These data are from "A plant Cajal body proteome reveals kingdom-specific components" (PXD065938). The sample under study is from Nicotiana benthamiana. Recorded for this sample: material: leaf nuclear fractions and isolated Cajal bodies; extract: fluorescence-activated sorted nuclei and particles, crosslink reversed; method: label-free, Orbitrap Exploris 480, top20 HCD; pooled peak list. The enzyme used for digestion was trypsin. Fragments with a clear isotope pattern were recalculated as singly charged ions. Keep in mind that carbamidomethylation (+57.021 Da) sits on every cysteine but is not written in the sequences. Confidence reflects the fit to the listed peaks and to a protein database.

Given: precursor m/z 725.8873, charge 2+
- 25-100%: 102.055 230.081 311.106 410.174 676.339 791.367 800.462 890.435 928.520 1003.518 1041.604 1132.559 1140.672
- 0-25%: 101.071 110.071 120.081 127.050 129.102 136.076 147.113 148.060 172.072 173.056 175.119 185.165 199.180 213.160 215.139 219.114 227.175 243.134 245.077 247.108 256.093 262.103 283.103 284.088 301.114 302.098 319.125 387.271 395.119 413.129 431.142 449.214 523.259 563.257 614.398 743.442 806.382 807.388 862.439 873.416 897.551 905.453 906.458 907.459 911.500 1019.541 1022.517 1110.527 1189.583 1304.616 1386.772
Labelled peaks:
y1 175.119
y3 387.271
y6 614.398
y7 743.442
y8 800.462
y9 928.520
y10 1041.604
y11 1140.672
b2 311.106
b3 410.174
b4 523.259
y9-NH3 911.500
b2-CH4SO 247.108
Imm-Q 101.071
Imm-E 102.055
Imm-Y 136.076
Possible sequences:
1. YM[Oxidation]VLQGEAGVVIR, confident, 99%
PTMs: oxidation on M2
Calculated monoisotopic mass: 1449.7650 Da
Intensity explained: 33%
Order not fixed by the main ion series: Y1-M2, A8-V10, V11-I12